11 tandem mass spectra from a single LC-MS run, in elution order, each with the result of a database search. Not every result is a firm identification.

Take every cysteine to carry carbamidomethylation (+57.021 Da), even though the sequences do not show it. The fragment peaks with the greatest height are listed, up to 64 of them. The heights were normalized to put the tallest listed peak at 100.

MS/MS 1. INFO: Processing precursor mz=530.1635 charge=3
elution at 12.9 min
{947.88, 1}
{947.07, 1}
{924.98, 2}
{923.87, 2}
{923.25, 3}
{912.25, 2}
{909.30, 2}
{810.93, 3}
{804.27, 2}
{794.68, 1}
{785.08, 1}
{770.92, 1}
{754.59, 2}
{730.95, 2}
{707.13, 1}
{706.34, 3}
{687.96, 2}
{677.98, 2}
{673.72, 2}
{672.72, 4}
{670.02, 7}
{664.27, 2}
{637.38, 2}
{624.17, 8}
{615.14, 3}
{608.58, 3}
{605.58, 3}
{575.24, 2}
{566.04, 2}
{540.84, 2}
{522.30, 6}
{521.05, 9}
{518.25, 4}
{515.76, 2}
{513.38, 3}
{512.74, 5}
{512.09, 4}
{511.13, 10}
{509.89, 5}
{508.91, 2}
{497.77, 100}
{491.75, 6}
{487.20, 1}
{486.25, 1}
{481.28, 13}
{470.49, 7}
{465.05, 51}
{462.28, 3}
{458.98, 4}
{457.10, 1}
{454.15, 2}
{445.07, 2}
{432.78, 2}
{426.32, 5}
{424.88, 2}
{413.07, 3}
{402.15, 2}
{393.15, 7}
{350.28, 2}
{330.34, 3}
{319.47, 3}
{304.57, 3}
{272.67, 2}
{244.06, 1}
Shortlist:
1) GRS(ph)ECDS(ph)S(ph)PEPK, 0.95
Explained peaks: 393.15 -> b6^2+, 497.77 -> precursor-H3PO4^3+, 509.89 -> b4, 511.13 -> b8-H3PO4^2+ or y11^3+, 608.58 -> b9^2+, 624.17 -> b10-H3PO4^2+, 670.02 -> b5, 672.72 -> b11-H3PO4^2+

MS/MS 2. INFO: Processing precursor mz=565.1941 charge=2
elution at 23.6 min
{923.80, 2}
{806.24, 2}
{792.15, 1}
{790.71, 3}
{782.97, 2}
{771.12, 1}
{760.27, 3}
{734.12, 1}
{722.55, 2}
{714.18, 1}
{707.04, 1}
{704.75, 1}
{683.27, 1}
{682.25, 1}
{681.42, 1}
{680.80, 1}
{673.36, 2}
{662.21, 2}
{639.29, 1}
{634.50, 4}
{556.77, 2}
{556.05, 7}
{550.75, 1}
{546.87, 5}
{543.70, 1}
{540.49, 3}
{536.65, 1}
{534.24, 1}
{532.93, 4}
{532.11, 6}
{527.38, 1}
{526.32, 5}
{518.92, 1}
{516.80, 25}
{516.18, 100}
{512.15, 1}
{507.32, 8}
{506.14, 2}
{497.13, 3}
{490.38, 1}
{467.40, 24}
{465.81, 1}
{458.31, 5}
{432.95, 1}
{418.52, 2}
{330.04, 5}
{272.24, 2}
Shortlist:
1) S(ph)RS(ph)LS(ph)SPR, 0.65
2) S(ph)RS(ph)LSS(ph)PR, 0.25
The fragments leave the site open.
Explained peaks (first sequence): 272.24 -> y2, 506.14 -> b4-H3PO4, 516.18 -> precursor-H3PO4^2+, 526.32 -> y4, 527.38 -> y4 13C, 673.36 -> b5-H3PO4, 760.27 -> b6-H3PO4

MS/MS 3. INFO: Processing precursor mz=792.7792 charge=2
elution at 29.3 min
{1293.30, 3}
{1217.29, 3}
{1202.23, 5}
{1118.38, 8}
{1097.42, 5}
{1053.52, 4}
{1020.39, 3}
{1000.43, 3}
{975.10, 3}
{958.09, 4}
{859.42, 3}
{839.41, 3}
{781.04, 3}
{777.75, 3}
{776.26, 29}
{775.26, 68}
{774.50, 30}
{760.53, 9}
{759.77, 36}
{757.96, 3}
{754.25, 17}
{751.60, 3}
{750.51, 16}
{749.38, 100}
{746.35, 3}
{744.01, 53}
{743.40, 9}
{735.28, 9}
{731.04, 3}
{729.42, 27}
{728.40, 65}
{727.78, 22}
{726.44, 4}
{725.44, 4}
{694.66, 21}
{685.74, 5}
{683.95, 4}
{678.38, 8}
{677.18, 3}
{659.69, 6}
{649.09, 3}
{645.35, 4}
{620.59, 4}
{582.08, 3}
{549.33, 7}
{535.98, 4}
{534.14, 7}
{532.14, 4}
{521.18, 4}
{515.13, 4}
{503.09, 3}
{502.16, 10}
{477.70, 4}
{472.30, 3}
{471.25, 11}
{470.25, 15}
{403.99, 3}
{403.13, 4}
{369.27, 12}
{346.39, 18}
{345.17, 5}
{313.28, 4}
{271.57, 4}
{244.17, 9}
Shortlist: no peptide assigned

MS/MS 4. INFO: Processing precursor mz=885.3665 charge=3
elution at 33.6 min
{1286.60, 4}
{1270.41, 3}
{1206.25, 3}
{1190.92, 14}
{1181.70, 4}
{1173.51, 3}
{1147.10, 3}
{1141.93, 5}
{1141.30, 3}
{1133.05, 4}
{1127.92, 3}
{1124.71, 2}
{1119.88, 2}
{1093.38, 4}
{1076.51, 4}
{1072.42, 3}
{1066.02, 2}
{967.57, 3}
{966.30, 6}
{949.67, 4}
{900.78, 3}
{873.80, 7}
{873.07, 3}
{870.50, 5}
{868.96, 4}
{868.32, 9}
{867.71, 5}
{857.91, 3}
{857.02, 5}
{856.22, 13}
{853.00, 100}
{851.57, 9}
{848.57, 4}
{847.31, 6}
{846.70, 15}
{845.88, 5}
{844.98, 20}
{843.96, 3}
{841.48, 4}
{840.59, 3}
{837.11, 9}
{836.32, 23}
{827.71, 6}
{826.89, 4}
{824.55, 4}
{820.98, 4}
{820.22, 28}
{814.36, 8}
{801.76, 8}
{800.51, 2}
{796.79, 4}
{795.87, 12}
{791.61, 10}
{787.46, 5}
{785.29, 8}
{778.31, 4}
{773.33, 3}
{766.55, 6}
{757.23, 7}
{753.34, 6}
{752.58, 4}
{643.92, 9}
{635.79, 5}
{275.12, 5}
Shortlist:
1) IATQS(ph)QRTPPGS(ph)PSSELS(ph)AEDQK, 0.35
2) IATQSQRT(ph)PPGS(ph)PSSELS(ph)AEDQK, 0.30
3) IAT(ph)QSQRTPPGS(ph)PSSELS(ph)AEDQK, 0.20
The fragments leave the site open.
Explained peaks (first sequence): 275.12 -> y2, 635.79 -> y11^2+, 643.92 -> b12-H3PO4^2+, 757.23 -> y6, 785.29 -> b14^2+, 791.61 -> y21-H3PO4^3+, 795.87 -> y15-H3PO4^2+, 836.32 -> y15-NH3^2+ or y15-H2O^2+, 843.96 -> b16-H3PO4^2+, 844.98 -> y15^2+, 846.70 -> y16-H3PO4^2+, 853.00 -> precursor-H3PO4^3+, 868.32 -> b8-H3PO4, 870.50 -> y7, 966.30 -> b8, 1133.05 -> b20^2+, 1173.51 -> y10, 1190.92 -> b21^2+, 1270.41 -> y11, 1286.60 -> b12-H3PO4

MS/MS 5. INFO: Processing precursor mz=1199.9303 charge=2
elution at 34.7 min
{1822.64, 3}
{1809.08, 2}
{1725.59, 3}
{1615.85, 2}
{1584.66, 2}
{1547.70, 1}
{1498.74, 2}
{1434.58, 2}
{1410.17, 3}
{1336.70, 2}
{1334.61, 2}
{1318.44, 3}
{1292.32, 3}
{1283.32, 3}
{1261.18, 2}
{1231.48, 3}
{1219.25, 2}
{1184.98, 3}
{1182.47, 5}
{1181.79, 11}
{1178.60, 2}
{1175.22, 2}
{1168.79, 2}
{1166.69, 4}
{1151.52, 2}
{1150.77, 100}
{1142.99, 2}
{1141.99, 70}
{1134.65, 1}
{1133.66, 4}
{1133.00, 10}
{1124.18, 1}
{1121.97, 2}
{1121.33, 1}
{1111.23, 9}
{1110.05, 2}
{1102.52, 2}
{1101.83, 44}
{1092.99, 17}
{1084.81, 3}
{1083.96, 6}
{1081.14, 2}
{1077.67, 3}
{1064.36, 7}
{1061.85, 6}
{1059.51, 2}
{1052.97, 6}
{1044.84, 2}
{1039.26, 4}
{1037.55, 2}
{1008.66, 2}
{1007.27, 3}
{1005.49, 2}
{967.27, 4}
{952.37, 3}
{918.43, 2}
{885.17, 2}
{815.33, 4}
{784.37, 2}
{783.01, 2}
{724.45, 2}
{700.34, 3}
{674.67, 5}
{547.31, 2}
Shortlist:
1) NIGYES(ph)AS(ph)VSS(ph)TCEPCKNR, 0.20
2) NIGYES(ph)AS(ph)VS(ph)STCEPCKNR, 0.20
3) NIGYES(ph)ASVS(ph)S(ph)TCEPCKNR, 0.15
4) NIGY(ph)ESAS(ph)VSS(ph)TCEPCKNR, 0.10
The fragments leave the site open.
Explained peaks (first sequence): 700.34 -> y11-H2O^2+, 815.33 -> b7, 1150.77 -> precursor-H3PO4^2+, 1151.52 -> b10-NH3, 1231.48 -> y9, 1725.59 -> b14

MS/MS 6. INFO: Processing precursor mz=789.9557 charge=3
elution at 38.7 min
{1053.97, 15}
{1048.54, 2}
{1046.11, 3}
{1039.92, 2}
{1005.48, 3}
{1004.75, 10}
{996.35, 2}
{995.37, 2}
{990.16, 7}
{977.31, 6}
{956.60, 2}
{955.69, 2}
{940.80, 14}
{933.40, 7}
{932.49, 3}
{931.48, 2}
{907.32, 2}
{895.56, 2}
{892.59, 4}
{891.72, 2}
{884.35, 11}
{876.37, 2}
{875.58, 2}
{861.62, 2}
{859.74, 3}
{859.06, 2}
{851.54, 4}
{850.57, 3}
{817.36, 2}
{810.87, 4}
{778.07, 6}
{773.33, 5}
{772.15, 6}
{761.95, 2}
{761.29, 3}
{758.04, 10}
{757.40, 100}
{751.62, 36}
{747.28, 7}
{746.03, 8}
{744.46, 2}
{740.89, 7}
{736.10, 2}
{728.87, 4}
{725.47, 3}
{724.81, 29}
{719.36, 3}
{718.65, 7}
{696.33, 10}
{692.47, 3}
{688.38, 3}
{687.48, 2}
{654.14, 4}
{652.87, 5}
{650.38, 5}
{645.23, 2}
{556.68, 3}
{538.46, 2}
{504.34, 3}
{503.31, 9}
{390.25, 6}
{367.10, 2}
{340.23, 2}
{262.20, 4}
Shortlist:
1) SRVNS(ph)S(ph)GESGGES(ph)DEFLQSR, 0.40
2) SRVNS(ph)SGES(ph)GGES(ph)DEFLQSR, 0.10
3) SRVNSS(ph)GES(ph)GGES(ph)DEFLQSR, 0.10
4) SRVNS(ph)S(ph)GES(ph)GGESDEFLQSR, 0.10
The fragments leave the site open.
Explained peaks (first sequence): 262.20 -> y2, 390.25 -> y3, 503.31 -> y4, 504.34 -> y4 13C, 650.38 -> y5, 652.87 -> y11^2+, 696.33 -> y12^2+, 757.40 -> precursor-H3PO4^3+, 810.87 -> b15-H3PO4^2+, 859.74 -> b15^2+, 884.35 -> b16-H3PO4^2+, 933.40 -> b16^2+, 940.80 -> b17-H3PO4^2+, 977.31 -> b8, 1048.54 -> b19-H3PO4^2+, 1053.97 -> b18^2+ or y18-H2O^2+

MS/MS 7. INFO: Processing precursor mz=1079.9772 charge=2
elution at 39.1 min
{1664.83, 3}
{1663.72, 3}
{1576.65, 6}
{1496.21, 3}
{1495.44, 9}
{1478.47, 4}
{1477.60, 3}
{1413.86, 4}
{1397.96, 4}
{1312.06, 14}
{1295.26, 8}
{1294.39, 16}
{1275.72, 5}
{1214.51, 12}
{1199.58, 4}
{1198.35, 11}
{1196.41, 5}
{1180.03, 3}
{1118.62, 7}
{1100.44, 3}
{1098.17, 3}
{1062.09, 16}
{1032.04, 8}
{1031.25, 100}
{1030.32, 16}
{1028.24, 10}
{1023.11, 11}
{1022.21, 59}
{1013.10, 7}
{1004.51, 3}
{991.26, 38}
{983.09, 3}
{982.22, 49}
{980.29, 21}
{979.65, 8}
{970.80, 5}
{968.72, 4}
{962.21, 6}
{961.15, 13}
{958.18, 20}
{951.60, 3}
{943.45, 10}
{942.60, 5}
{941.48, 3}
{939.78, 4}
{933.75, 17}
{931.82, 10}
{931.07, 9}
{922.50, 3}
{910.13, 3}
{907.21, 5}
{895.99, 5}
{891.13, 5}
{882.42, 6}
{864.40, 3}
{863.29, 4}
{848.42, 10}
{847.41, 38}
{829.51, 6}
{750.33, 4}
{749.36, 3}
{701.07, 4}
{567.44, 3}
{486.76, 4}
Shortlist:
1) LSPAKS(ph)PSLS(ph)PSPPS(ph)PIEK, 0.85
2) LS(ph)PAKSPSLS(ph)PSPPS(ph)PIEK, 0.10
The fragments leave the site open.
Explained peaks (first sequence): 749.36 -> y7-H3PO4, 847.41 -> y7, 863.29 -> b9-H3PO4, 882.42 -> y16-H3PO4^2+, 931.82 -> y16^2+, 943.45 -> b9-H2O, 958.18 -> b18-H3PO4^2+, 961.15 -> b9, 962.21 -> b9 13C, 980.29 -> y17^2+, 1030.32 -> b10-H3PO4, 1100.44 -> y10-H3PO4, 1198.35 -> y10, 1214.51 -> b12-H3PO4, 1294.39 -> b12-H2O or y11-NH3, 1477.60 -> y13-H2O, 1495.44 -> y13

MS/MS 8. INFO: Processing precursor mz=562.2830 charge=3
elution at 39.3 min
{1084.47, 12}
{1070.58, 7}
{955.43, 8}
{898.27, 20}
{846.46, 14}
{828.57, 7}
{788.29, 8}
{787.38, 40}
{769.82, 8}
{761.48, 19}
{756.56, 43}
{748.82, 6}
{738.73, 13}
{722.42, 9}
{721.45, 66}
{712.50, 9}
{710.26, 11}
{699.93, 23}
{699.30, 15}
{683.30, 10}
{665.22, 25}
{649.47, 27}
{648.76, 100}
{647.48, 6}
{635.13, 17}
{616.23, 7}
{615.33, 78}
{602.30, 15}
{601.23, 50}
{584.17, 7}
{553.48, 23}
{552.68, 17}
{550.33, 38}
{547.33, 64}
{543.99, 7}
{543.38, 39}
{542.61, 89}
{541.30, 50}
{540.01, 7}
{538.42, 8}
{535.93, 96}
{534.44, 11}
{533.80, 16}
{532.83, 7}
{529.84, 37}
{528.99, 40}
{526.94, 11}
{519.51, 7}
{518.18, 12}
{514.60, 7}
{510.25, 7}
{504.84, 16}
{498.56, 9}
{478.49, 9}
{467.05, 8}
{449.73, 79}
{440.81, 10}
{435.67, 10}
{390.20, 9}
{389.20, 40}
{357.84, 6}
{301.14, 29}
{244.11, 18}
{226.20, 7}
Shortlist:
1) PGPHPEPGEGEPFIPK, 0.99
Termini: one end was not made by the enzyme
Explained peaks: 226.20 -> y2-H2O, 244.11 -> y2, 301.14 -> y5^2+, 389.20 -> b4, 390.20 -> b4 13C, 440.81 -> b9-H2O^2+, 449.73 -> b9^2+, 526.94 -> y10-H2O^2+, 533.80 -> b11-H2O^2+, 535.93 -> y10^2+, 542.61 -> b11^2+, 601.23 -> y5, 602.30 -> y5 13C, 615.33 -> b6, 616.23 -> b6 13C, 648.76 -> y12^2+, 665.22 -> b13^2+, 721.45 -> b14^2+, 769.82 -> b15^2+, 787.38 -> y7, 788.29 -> y7 13C, 898.27 -> b9, 955.43 -> b10, 1070.58 -> y10, 1084.47 -> b11

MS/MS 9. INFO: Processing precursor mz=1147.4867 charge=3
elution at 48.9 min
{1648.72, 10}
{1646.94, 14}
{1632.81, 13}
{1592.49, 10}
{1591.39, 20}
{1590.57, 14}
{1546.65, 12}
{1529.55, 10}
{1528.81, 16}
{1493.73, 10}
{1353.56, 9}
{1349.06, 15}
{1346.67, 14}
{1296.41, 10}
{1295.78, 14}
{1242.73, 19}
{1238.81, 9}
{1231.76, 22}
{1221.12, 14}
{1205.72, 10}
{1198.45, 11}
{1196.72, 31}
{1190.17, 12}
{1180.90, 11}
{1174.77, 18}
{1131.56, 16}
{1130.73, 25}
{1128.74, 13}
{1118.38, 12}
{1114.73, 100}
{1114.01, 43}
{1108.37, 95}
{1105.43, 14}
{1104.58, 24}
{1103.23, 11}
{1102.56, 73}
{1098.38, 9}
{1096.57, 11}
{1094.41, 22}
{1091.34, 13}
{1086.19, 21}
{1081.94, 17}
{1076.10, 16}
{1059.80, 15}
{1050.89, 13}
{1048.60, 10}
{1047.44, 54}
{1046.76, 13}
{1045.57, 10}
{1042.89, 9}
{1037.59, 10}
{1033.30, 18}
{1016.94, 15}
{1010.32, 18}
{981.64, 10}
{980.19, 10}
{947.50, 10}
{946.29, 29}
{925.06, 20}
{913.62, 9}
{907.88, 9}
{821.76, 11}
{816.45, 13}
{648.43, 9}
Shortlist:
1) SAGS(ph)PS(ph)SDQDEKQLGQDESTAITSEQNDILK at M+2, 0.30
2) SAGS(ph)PSS(ph)DQDEKQLGQDESTAITSEQNDILK at M+2, 0.30
3) S(ph)AGS(ph)PSSDQDEKQLGQDESTAITSEQNDILK at M+2, 0.10
The fragments leave the site open.
Explained peaks (first sequence): 925.06 -> y17^2+, 946.29 -> y8, 981.64 -> y18^2+, 1010.32 -> b18^2+, 1045.57 -> y19^2+, 1047.44 -> y9, 1048.60 -> y9 13C, 1104.58 -> b20^2+, 1114.01 -> precursor-H3PO4^3+, 1196.72 -> b22^2+, 1221.12 -> b11, 1231.76 -> y22^2+ or y11, 1295.78 -> y23^2+, 1353.56 -> y24^2+, 1528.81 -> y27^2+, 1590.57 -> b14 or b29^2+, 1646.94 -> b30^2+

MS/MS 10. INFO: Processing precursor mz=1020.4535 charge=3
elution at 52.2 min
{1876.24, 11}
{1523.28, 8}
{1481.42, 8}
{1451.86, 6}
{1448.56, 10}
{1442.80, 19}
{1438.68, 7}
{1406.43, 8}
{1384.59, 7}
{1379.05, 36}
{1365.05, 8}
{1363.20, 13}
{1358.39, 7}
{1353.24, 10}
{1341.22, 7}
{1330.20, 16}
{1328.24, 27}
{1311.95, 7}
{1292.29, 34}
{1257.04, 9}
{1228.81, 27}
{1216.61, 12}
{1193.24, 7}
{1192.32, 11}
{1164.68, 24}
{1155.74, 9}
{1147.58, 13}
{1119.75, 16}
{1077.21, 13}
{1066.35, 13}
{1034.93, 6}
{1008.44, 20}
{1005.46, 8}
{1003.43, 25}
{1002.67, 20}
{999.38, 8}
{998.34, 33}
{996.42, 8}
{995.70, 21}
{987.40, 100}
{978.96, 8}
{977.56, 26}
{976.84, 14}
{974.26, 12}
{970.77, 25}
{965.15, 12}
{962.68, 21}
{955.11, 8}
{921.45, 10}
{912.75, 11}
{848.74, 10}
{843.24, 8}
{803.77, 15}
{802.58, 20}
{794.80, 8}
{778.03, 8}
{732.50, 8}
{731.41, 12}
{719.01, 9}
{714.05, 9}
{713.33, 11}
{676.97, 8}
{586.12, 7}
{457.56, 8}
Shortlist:
1) SQS(ph)PSAQATAAMAAVASSCGEAAAAGAQAAGTR at M+1, 0.25
2) S(ph)QSPSAQATAAMAAVASSCGEAAAAGAQAAGTR at M+1, 0.15
3) SQSPS(ph)AQATAAMAAVASSCGEAAAAGAQAAGTR at M+1, 0.10
4) SQSPSAQAT(ph)AAMAAVASSCGEAAAAGAQAAGTR at M+1, 0.05
The fragments leave the site open.
Explained peaks (first sequence): 713.33 -> b16-H3PO4^2+ or y8-H2O, 731.41 -> y8, 802.58 -> y9, 987.40 -> precursor-H3PO4^3+, 1155.74 -> b25-H2O^2+, 1164.68 -> b25^2+, 1228.81 -> b27^2+, 1292.29 -> b28^2+, 1328.24 -> b29^2+, 1442.80 -> b32^2+, 1448.56 -> y16

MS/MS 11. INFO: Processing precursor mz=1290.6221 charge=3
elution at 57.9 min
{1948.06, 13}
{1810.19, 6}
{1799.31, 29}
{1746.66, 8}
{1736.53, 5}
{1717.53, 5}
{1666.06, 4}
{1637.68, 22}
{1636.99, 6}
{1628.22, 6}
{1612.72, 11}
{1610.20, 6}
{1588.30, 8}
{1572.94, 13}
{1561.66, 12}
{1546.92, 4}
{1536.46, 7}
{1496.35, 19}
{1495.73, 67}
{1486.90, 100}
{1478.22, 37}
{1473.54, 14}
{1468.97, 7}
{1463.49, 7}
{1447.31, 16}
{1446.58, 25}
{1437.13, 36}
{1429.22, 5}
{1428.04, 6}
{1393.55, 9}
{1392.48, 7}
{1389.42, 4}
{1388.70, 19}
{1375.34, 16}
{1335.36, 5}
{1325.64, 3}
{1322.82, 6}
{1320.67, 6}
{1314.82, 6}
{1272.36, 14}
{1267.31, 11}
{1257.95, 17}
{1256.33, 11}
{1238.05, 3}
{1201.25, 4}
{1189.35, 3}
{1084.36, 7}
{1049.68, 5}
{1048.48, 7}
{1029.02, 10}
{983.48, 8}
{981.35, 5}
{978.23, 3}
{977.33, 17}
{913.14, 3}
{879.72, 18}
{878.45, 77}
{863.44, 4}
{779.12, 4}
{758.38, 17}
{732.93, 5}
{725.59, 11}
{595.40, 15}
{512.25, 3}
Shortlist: no peptide assigned

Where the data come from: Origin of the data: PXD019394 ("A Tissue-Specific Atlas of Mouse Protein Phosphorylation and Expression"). The sample originates from Mus musculus. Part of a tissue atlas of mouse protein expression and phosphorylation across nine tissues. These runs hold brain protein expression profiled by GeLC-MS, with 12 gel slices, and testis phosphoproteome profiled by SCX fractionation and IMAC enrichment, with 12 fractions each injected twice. Experimental condition: run type: fraction series; material: testis; extract: phosphopeptides, SCX-IMAC enrichment; fraction: 3. Protein cleavage by trypsin. Instrument = LTQ Orbitrap; fragmentation = CID. Fragment m/z values are accurate only to about 0.5.